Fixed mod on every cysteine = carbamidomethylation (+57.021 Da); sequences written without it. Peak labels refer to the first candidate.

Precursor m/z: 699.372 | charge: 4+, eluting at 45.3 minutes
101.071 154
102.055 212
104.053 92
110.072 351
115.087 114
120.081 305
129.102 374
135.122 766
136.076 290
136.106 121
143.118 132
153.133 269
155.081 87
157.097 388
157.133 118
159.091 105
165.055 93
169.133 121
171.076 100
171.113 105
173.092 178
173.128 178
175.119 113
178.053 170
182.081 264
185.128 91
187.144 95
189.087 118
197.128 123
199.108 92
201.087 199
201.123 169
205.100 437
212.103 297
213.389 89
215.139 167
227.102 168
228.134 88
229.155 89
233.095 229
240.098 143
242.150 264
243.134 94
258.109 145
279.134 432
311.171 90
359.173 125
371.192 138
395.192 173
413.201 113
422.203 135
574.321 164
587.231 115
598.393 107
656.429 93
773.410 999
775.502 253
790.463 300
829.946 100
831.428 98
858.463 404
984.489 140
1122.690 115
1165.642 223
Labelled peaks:
m/z 101.071: immonium Q
m/z 102.055: immonium E
m/z 120.081: immonium F
m/z 135.122: y1-H2O
m/z 136.106: y1-NH3
m/z 153.133: y1
m/z 173.092: a2
m/z 201.087: b2
m/z 587.231: b5
m/z 790.463: y14++
m/z 1122.690: y10
Assignment: AEEQEPELTSTPNFVVEVTK[+6.0201]TDGK[+6.0201]K[+6.0201] 60%; anything else 40%
Measured neutral mass: 2793.459 Da

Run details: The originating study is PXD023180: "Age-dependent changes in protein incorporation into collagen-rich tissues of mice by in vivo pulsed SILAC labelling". The biological source of the sample is Mus musculus. Digestion protease: trypsin. Precursors were fragmented using HCD.